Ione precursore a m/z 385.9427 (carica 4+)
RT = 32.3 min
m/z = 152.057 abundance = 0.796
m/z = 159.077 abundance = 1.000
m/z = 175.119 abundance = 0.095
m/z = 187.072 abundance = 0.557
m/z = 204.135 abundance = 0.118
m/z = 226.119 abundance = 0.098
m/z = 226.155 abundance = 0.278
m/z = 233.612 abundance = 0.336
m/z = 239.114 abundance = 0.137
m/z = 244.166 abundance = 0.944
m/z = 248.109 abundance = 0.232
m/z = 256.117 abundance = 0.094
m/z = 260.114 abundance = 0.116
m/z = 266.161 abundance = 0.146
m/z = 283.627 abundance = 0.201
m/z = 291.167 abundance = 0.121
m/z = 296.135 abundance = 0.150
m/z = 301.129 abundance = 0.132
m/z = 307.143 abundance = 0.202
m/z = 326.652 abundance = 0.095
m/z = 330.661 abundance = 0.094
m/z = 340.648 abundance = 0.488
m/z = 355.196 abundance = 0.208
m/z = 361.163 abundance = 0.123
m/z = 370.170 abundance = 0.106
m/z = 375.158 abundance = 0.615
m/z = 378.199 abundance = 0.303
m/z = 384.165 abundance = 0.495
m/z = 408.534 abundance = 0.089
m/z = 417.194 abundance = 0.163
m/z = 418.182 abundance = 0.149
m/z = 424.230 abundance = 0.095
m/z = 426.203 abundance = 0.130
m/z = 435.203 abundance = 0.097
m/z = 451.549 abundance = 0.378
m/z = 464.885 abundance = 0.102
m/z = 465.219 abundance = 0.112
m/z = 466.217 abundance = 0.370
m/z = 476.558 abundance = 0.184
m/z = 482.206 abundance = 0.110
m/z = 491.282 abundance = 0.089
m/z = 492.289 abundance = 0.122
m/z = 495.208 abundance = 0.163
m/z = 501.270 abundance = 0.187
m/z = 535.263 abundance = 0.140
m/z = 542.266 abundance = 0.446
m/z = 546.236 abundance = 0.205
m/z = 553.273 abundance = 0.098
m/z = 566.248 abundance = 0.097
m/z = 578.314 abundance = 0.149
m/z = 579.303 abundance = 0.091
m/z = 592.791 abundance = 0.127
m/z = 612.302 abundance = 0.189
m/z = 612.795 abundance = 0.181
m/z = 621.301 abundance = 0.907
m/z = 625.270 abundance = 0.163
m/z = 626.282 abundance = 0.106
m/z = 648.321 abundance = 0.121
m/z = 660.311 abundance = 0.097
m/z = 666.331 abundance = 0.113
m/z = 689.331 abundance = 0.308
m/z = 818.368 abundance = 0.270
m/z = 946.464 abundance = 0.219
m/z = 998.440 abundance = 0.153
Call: IGEGTHKEGMEQPK, probability 99%
Chemical formula: C64H105N19O23S | Calculated mass: 1539.7351 Da | Share of listed intensity explained: 32% | Bonds covered: 9 of 13 | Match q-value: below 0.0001 | Protein match: Glucose/Sorbosone dehydrogenase domain-containing protein (SPO1940, Q5LS30) | Position in protein: 270-283 | Organism: Ruegeria pomeroyi
Matched peaks: y2 (244.166), y11++ (621.301), y9++ (542.266), y6 (689.331), y2-H2O (226.155), y7 (818.368), y8 (946.464), y3-NH3 (355.196), y11-H2O++ (612.302), y4 (501.270), y13+++ (476.558), y11-NH3++ (612.795), internal GTH (296.135), y10++ (592.791), y8-NH3++ (465.219), internal GTHK (424.230)

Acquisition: Organisms in this study: Alteromonas macleodii and Ruegeria pomeroyi DSS-3. Recorded for this sample: strain: DSS-3; material: cells; medium: glucose + acetate. Digestion was done with trypsin. The mass spectrometer used for acquisition was Orbitrap Fusion.